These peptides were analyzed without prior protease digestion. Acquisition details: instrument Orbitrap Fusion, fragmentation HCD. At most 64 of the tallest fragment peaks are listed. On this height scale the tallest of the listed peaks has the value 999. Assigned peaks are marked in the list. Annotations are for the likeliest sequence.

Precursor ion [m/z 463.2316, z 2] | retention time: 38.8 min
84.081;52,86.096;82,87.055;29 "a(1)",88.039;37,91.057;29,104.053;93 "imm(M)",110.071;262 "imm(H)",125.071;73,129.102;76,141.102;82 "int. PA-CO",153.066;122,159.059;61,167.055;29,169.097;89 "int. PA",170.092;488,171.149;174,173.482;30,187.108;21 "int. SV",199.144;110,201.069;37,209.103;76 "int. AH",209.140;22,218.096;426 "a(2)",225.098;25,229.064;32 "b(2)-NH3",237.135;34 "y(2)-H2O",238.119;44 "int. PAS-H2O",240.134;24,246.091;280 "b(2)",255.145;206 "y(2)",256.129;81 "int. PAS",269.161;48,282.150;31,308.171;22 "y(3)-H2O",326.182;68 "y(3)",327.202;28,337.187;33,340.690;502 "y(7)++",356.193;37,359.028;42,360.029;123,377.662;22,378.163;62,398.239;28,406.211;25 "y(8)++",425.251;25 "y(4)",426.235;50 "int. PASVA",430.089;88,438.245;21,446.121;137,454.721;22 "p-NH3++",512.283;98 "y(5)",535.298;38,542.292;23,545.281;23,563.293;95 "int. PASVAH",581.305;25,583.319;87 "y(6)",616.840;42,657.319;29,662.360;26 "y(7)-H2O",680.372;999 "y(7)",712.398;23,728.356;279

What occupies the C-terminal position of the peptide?
Valine, i.e. V.

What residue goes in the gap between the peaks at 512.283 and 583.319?
Taking the difference yields 71.036, in agreement with alanine (A), residue mass 71.037.

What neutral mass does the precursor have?
From (m/z − 1.00728) × 2 we get 924.449 Da.

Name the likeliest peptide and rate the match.
NMPASVAHV, confident, 99%
Likely interfering peptide: VVADSVSHI [z=2] - b(2) 199.144, y(2) 269.161, y(3) 356.193, y(5) 542.292, y(6) 657.319, y(7) 728.356